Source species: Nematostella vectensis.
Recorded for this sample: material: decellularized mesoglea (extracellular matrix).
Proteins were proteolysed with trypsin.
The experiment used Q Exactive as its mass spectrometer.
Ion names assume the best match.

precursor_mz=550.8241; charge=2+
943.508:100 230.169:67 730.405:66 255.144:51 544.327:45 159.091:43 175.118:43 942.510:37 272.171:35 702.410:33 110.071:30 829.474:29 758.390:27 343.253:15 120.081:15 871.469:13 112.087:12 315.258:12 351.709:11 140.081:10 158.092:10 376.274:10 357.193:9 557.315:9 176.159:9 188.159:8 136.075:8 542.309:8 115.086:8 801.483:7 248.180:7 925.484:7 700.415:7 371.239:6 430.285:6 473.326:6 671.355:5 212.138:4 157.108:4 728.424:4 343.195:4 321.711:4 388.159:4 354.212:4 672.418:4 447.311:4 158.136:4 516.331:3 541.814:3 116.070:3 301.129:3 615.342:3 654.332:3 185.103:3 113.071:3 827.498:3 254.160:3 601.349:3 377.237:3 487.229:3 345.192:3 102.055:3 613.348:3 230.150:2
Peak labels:
m/z 112.09: imm R-NH3
m/z 157.11: y1-H2O
m/z 158.09: y1-NH3
m/z 159.09: imm W
m/z 175.12: y1
m/z 230.17: whole tag
m/z 254.16: y2-H2O
m/z 255.14: y2-NH3
m/z 272.17: y2
m/z 301.13: internal NW
m/z 315.26: a1
m/z 343.25: b1
m/z 354.21: y3-NH3
m/z 371.24: y3
m/z 388.16: internal SNW
m/z 430.29: b2
m/z 487.23: internal SNWV
m/z 516.33: a3
m/z 541.81: p-H2O(2+)
m/z 542.31: p-NH3(2+)
m/z 544.33: b3
m/z 557.32: y4
m/z 654.33: y5-NH3
m/z 671.36: y5
m/z 702.41: a4
m/z 730.41: b4
m/z 758.39: y6
m/z 801.48: a5
m/z 829.47: b5
Sequences that fit:
* [TMT6plex]-LSNWVPR (prob. 99%)
Modifications: a TMT 6/10/11-plex tag on the N-terminus | Explained intensity: 61% | Neutral mass: 1099.634 Da | Stretches of unproven order: none